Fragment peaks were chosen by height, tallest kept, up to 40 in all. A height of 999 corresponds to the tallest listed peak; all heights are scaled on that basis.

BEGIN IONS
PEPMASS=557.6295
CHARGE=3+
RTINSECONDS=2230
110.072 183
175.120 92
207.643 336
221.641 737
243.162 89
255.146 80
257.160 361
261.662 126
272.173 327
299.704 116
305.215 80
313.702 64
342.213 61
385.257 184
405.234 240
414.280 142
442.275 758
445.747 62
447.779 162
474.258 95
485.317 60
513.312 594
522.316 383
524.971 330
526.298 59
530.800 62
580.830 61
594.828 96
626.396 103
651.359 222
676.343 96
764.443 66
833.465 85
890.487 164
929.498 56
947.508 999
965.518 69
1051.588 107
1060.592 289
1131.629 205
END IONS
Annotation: 175.12 -> y1 +R, 272.17 -> y2 +P, 385.26 -> y3 +L, 522.32 -> y4 +H, 261.66 -> y4 2+, 651.36 -> y5 +E, 764.44 -> y6 +L, 442.28 -> b1 +[TMTpro]-H, 221.64 -> b1 2+, 513.31 -> b2 +A, 257.16 -> b2 2+, 626.40 -> b3 +L, 313.70 -> b3 2+, 342.21 -> b4 2+ +G, 255.15 -> y2-NH3, 833.47 -> y7-H3PO4, 890.49 -> y8-H3PO4, 445.75 -> y8-H3PO4 2+, 947.51 -> y9-H3PO4, 474.26 -> y9-H3PO4 2+, 1060.59 -> y10-H3PO4, 530.80 -> y10-H3PO4 2+, 1131.63 -> y11-H3PO4, 405.23 -> b6-H3PO4 2+, 1051.59 -> b8-H3PO4, 526.30 -> b8-H3PO4 2+, 594.83 -> b9-H3PO4 2+, 414.28 -> a1, 485.32 -> a2, 524.97 -> precursor-H3PO4 3+, 110.07 -> imm H, 305.22 -> tag ion
Likeliest peptide: [TMTpro]-HALGGS[Phospho]LEHLPR [0.99]
Modifications: a TMTpro tag on the N-terminus and phosphorylation on S6
Elemental formula: C64[13C]7H117N20[15N]2O22P
Calculated mass: 1669.8626 Da
Share of listed intensity explained: 88%
Bonds covered: 10 of 11
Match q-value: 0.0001
Protein: Coiled-coil domain-containing protein 85A (Ccdc85a, Q5SP85)
Residues: 337-348
Organism: Mus musculus
Order not fixed by the main ion series: G5-S6

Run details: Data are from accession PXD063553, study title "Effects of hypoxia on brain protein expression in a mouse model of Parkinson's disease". Material from Mus musculus was analysed. Conditions of this sample: strain: C57BL/6J; material: substantia nigra; extract: phosphopeptide enrichment (Fe-NTA); method: TMTpro multiplex, Orbitrap LC-MS/MS; mixed conditions: alpha-synuclein monomer or preformed fibril injection, normoxia (21% oxygen) or hypoxia (11% oxygen). Digestion: trypsin. These are HCD spectra.